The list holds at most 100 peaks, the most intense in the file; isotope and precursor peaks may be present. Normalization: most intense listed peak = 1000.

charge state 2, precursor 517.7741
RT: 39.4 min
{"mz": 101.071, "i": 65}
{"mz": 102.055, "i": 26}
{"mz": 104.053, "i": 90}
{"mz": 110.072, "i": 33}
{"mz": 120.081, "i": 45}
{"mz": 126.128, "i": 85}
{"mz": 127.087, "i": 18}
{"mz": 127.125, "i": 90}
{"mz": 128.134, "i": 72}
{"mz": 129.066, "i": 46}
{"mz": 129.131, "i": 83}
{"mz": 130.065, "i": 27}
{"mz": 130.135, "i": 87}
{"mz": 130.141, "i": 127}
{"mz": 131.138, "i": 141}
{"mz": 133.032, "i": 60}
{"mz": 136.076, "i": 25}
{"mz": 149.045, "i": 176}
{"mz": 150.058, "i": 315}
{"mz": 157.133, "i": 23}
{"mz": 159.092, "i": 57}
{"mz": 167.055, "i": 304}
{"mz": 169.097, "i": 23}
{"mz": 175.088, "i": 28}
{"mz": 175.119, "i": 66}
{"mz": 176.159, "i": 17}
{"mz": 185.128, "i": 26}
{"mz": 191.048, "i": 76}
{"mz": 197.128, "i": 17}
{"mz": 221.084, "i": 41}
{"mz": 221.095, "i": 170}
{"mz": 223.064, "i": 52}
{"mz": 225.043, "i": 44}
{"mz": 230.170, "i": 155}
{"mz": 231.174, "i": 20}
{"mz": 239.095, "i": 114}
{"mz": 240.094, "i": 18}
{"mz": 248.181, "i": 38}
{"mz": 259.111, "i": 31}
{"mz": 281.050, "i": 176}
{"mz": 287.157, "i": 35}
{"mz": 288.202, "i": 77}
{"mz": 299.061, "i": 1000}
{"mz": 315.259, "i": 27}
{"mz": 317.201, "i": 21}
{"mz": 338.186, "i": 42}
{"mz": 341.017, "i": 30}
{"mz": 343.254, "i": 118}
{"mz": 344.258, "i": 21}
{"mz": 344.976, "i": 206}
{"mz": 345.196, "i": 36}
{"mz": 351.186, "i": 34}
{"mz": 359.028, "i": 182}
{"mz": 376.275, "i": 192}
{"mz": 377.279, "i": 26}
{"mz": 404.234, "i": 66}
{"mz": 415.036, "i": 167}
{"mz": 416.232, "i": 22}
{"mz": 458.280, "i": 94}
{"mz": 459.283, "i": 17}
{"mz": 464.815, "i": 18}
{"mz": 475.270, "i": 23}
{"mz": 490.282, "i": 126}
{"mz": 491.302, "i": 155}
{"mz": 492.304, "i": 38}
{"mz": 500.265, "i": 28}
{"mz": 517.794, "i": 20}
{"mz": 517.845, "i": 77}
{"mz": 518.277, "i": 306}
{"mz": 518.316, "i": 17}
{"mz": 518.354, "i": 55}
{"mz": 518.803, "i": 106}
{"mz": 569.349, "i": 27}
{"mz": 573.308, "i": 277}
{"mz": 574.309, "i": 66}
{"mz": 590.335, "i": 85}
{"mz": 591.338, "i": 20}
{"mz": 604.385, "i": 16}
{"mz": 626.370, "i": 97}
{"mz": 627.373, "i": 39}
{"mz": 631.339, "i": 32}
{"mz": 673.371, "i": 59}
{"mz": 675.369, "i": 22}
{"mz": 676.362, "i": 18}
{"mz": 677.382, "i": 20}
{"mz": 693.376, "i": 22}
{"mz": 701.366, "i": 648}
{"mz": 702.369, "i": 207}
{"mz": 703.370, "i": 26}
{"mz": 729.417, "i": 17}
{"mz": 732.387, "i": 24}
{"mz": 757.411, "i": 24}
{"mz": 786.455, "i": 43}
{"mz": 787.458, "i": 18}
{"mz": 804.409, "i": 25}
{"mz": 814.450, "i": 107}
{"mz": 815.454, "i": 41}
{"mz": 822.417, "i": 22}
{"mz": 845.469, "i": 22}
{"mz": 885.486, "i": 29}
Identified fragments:
- Q immonium, 101.07
- M immonium, 104.05
- reporter ion, 126.13
- reporter ion, 127.13
- reporter ion, 128.13
- reporter ion, 129.13
- reporter ion, 130.14
- reporter ion, 130.14
- reporter ion, 131.14
- y1, 150.06
- y2, 221.10
- intact tag, 230.17
- intact tag isotope, 231.17
- a1, 317.20
- b1, 345.20
- b2, 458.28
- b2 isotope, 459.28
- b3, 573.31
- b3 isotope, 574.31
- a4, 673.37
- b4, 701.37
- b4 isotope, 702.37
- b4 2nd isotope, 703.37
- a5, 786.46
- a5 isotope, 787.46
- b5, 814.45
- b5 isotope, 815.45
- b6, 885.49
Proposed sequence: [TMT6plex]-DIDQLAM [good, 95%]
Explained intensity: 37%; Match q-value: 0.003; Observed mass: 1033.534 Da; Specificity: one end was not made by the enzyme; Residues the ladder does not order: none

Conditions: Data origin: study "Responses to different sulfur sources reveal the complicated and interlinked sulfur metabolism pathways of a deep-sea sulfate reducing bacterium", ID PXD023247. Species of origin: Oceanidesulfovibrio marinus. Conditions of this sample: run type: fraction series; strain: CS1; material: cells. Cleavage enzyme: trypsin. Acquisition: HCD on Q Exactive Plus.